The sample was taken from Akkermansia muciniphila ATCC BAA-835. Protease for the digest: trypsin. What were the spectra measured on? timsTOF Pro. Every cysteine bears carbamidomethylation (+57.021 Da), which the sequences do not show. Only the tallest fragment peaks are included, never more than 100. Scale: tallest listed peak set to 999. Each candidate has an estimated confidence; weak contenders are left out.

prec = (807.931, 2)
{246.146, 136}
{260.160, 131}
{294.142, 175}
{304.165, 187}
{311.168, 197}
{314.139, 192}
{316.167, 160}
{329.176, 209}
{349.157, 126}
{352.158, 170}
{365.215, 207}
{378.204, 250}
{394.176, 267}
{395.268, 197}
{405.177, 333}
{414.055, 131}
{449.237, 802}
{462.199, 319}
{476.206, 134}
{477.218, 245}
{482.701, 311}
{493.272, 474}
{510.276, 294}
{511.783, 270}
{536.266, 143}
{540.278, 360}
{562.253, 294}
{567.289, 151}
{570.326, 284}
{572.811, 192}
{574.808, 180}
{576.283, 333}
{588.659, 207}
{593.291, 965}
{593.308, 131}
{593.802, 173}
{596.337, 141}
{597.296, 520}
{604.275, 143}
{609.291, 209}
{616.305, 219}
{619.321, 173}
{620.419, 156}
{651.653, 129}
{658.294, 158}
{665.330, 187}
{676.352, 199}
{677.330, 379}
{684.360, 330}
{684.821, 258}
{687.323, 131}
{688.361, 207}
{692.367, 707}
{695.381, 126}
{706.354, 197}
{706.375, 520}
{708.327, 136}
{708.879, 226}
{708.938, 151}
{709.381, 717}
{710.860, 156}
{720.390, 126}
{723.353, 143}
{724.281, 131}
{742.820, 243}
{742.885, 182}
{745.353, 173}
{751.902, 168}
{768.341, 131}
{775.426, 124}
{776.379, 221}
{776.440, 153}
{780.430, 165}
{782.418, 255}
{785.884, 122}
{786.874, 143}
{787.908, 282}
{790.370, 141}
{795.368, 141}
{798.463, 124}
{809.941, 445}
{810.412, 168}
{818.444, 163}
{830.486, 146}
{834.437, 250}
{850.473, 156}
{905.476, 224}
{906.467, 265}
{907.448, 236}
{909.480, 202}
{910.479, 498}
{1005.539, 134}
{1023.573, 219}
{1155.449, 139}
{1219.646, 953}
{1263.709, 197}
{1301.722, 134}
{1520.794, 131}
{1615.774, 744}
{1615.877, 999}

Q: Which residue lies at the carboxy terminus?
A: Residue: leucine or isoleucine (L/I).

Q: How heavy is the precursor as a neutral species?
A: 1613.847 Da [(m/z − 1.00728) × 2].

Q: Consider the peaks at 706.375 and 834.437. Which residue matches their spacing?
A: The separation is 128.062, consistent with glutamine (Q) at residue mass 128.059.

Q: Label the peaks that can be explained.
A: 311.168 is internal-NPV | 378.204 is y3 | 394.176 is b4-NH3 | 405.177 is internal-SAM(ox)V | 449.237 is y4 | 510.276 is b5 | 536.266 is y5 | 593.291 is y6 | 596.337 is internal-PVSIAQ | 597.296 is b6 | 688.361 is y7-H2O | 692.367 is b7-H2O | 706.375 is y7 | 834.437 is y8 | 905.476 is y9 | 909.480 is b9 | 1005.539 is b10-NH3 | 1219.646 is b13-H2O | 1301.722 is y13

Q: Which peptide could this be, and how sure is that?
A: QANPVSIAQLGSAM(ox)VL, 0.85; alternatively AQNPVSIAQLGSAM(ox)VL, 0.10
These differ by one swap of neighbours.

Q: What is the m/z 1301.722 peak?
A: The identity of the m/z 1301.722 peak is y13: the last 13 residues (PVSIAQLGSAMVL), charge 1+.

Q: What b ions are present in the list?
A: b5, b6 and b9.

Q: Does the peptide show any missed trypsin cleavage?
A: Missed sites: 0.

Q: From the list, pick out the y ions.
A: y3, y4, y5, y6, y7, y8, y9 and y13.